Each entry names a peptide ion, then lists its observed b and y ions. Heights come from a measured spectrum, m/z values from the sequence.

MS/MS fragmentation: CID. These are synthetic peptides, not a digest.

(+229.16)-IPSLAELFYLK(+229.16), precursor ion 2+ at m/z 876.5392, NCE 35
343.25	31 "b1+"
376.28	9 "y1+"
489.36	9 "y2+"
527.34	2 "b3+"
640.42	5 "b4+"
652.42	15 "y3+"
705.42	7 "y10++"
711.46	5 "b5+"
799.49	17 "y4+"
840.50	10 "b6+"
912.58	10 "y5+"
953.59	7 "b7+"
1041.62	8 "y6+"
1100.66	8 "b8+"
1112.66	10 "y7+"
1225.74	2 "y8+"
1263.72	6 "b9+"
1312.77	2 "y9+"
1376.80	6 "b10+"
1409.82	100 "y10+"

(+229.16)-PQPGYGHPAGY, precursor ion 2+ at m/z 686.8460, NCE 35
239.10	2 "y2+"
301.14	4 "y6++"
310.14	3 "y3+"
407.19	50 "y4+"
455.28	15 "b2+"
483.75	42 "b7++"
532.28	14 "b8++"
544.25	4 "y5+"
552.33	2 "b3+"
567.80	56 "b9++"
596.31	47 "b10++"
601.27	8 "y6+"
609.36	9 "b4+"
764.34	3 "y7+"
772.42	10 "b5+"
829.44	17 "b6+"
918.41	12 "y9+"
966.50	100 "b7+"

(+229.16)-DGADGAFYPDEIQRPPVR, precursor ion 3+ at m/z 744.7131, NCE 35
312.70	3 "y5++"
345.20	7 "b1+"
371.24	1 "y3+"
376.73	4 "y6++"
402.22	3 "b2+"
433.27	15 "y7++"
468.29	40 "y4+"
473.26	6 "b3+"
497.79	100 "y8++"
588.28	63 "b4+"
603.83	9 "y10++"
624.39	2 "y5+"
645.30	7 "b5+"
685.36	5 "y11++"
716.34	27 "b6+"
752.45	1 "y6+"
758.90	3 "y12++"
794.42	4 "y13++"
822.93	78 "y14++"
863.41	37 "b7+"
865.54	4 "y7+"
880.44	6 "y15++"
882.92	22 "b14++"
915.96	3 "y16++"
931.45	2 "b15++"
944.47	16 "y17++"
979.98	2 "b16++"
994.58	3 "y8+"
1026.47	28 "b8+"
1029.51	49 "b17++"
1206.66	4 "y10+"
1238.55	26 "b10+"
1367.60	5 "b11+"
1480.68	1 "b12+"
1608.74	1 "b13+"